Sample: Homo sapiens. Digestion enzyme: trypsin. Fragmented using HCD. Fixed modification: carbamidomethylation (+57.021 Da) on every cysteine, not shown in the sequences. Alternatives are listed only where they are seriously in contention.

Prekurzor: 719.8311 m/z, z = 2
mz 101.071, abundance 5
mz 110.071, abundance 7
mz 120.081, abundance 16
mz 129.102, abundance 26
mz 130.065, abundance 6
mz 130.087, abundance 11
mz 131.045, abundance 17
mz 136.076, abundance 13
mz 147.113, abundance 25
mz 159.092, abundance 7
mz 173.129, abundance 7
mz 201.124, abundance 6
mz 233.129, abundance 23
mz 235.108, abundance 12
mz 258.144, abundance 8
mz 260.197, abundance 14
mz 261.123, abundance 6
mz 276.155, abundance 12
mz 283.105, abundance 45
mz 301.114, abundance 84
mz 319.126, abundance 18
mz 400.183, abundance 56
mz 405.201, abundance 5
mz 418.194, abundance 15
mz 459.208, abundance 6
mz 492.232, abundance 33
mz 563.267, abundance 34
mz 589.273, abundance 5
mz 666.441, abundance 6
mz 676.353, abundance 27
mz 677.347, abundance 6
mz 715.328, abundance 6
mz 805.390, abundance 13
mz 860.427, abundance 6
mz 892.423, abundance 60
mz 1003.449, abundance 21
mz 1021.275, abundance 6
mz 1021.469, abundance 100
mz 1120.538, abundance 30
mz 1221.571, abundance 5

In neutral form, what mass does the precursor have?
Applying (m/z − 1.00728) × 2 yields 1437.648 Da.

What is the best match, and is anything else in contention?
[Carbamyl]-SSTVESEIASEEK
Confidence in the match: 0.99
Other possibilities: none close

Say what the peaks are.
1021.469 y(9)+
301.114 b(3)-H2O+
892.423 y(8)+
400.183 b(4)-H2O+
563.267 y(5)+
492.232 y(4)+
1120.538 y(10)+
676.353 y(6)+
129.102 y(1)-H2O+
147.113 y(1)+
1003.449 y(9)-H2O+
319.126 b(3)+
131.045 b(1)+
418.194 b(4)+
805.390 y(7)+
276.155 y(2)+
130.087 y(1)-NH3+
258.144 y(2)-H2O+
173.129 internal-TV-CO
201.124 internal-TV
459.208 internal-ESEI
405.201 y(3)+

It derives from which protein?
Zinc finger and BTB domain-containing protein 1 (ZBTB1, Q9Y2K1), residues 304 to 316.

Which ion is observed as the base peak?
Peak m/z 1021.469 -> y(9)+: the last 9 residues (ESEIASEEK), charge 1+.

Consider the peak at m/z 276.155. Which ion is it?
m/z 276.155 is y(2)+: the last 2 residues (EK), charge 1+.

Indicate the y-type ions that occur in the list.
y1, y2, y3, y4, y5, y6, y7, y8, y9 and y10.